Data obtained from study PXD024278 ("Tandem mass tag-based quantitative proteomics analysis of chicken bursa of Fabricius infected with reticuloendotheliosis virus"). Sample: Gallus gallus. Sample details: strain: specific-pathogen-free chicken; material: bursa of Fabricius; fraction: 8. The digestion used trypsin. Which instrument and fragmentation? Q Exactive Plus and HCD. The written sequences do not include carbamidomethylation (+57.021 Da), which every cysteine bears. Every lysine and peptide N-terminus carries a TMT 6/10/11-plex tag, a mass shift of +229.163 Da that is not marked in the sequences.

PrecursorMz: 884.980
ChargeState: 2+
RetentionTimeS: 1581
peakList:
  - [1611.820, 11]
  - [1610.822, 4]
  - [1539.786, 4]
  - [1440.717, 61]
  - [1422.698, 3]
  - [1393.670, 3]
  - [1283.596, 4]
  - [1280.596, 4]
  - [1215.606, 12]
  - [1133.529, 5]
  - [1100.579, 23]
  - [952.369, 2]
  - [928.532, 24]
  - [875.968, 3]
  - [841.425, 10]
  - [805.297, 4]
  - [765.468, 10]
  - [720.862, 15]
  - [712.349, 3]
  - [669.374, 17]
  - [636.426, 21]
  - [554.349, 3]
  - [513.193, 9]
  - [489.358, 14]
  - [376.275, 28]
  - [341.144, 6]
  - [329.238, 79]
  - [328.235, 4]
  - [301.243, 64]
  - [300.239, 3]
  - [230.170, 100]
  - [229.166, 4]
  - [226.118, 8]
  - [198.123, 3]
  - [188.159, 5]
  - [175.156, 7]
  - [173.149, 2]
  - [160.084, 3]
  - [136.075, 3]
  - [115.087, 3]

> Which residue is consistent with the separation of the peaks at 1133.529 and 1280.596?
Between the peaks lies a gap of 147.067, matching phenylalanine (F), for which the residue mass is 147.068.

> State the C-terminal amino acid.
K, lysine.

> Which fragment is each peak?
376.28 y1, 489.36 y2, 636.43 y3, 765.47 y4, 928.53 y5, 1100.58 y7, 1215.61 y8, 1440.72 y10, 720.86 y10++, 329.24 b1, 554.35 b3, 669.37 b4, 841.43 b6, 1133.53 b8, 1280.60 b9, 1393.67 b10, 1422.70 y10-H2O, 712.35 y10-NH3++, 301.24 a1, 875.97 p-H2O++, 198.12 internal PQ-CO, 226.12 internal PQ, 341.14 internal PQD, 513.19 internal PQDGD, 136.08 immonium Y, 230.17 cleaved tag

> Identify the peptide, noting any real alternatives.
1) VPQDGDYEFLK (prob. 0.99)

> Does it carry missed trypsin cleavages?
No missed cleavages.